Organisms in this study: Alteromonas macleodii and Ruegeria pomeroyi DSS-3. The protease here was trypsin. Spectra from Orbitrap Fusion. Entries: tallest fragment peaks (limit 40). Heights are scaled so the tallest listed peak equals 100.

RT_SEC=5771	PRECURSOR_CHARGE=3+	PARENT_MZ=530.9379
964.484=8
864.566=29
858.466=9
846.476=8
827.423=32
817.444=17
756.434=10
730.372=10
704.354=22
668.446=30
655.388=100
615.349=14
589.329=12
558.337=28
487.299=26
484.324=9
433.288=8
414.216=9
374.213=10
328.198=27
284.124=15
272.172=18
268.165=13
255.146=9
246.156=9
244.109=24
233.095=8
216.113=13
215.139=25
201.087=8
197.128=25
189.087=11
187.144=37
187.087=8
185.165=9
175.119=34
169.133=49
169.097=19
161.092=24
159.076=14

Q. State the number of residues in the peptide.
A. 15 amino acid residues.

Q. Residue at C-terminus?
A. R, arginine.

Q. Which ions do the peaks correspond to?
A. 175.119 is y1 +R, 246.156 is y2 +A, 374.213 is y3 +Q, 487.299 is y4 +L, 558.337 is y5 +A, 655.388 is y6 +P, 328.198 is y6^2, 756.434 is y7 +T, 159.076 is b2 +SA

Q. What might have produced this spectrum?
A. SAMTLAEMTPALQAR
Assignment confidence: confident, 99%
Close rivals: none in contention

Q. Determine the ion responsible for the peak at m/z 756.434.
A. The m/z 756.434 peak is y7, meaning the last 7 residues (TPALQAR), charge 1+.

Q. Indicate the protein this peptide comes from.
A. Peptidase M23 domain-containing protein (SPO3811, Q5LLW0, Ruegeria pomeroyi), residues 125 to 139.